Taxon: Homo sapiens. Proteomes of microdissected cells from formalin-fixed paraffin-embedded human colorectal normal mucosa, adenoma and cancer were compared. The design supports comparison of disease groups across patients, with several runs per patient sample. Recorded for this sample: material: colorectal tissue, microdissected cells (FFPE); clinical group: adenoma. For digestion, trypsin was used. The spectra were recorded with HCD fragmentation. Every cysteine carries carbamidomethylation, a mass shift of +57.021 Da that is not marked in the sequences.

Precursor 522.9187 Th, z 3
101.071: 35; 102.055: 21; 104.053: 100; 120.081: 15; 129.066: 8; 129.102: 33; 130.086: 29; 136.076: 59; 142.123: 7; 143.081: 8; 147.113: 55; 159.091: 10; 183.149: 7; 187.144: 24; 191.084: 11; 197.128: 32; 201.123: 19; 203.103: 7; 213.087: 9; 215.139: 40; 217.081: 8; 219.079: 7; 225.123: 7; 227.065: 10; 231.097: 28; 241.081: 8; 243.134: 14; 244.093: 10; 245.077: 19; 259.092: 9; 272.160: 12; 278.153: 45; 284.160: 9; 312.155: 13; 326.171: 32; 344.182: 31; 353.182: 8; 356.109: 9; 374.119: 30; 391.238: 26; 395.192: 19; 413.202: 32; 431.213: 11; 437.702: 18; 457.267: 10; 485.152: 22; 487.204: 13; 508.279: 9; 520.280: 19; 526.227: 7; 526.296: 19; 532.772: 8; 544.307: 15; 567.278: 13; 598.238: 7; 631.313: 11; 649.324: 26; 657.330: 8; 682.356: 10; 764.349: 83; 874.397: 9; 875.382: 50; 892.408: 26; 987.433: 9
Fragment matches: 147.113 = y1 | 278.153 = y2 | 391.238 = y3 | 520.280 = y4 | 649.324 = y5 | 764.349 = y6 | 892.408 = y7 | 215.139 = b2 | 344.182 = b3 | 457.267 = b4 | 129.102 = y1-H2O | 130.086 = y1-NH3 | 631.313 = y5-H2O | 874.397 = y7-H2O | 875.382 = y7-NH3 | 437.702 = y7-H2O++ | 197.128 = b2-H2O | 326.171 = b3-H2O | 657.330 = b6-H2O | 187.144 = a2 | 191.084 = internal SM-CO | 201.123 = internal LS | 203.103 = internal TE-CO | 213.087 = internal TE-H2O | 217.081 = internal DE-CO | 219.079 = internal SM | 225.123 = internal EL-H2O | 227.065 = internal DE-H2O | 231.097 = internal TE | 241.081 = internal EE-H2O | 243.134 = internal EL | 244.093 = internal QD | 245.077 = internal DE | 259.092 = internal EE | 356.109 = internal DEE-H2O | 374.119 = internal DEE | 431.213 = internal TELS | 487.204 = internal DEEL | 101.071 = Q immonium | 102.055 = E immonium | 104.053 = M immonium
Sequence: LTELSMQDEELMK [99%]
Elemental formula: C65H111N15O25S2; Calculated monoisotopic mass: 1565.7317 Da; Bond coverage: 10 of 12; Protein match: Mitochondrial import inner membrane translocase subunit Tim10 (TIMM10, P62072); Precursor neutral mass: 1565.734 Da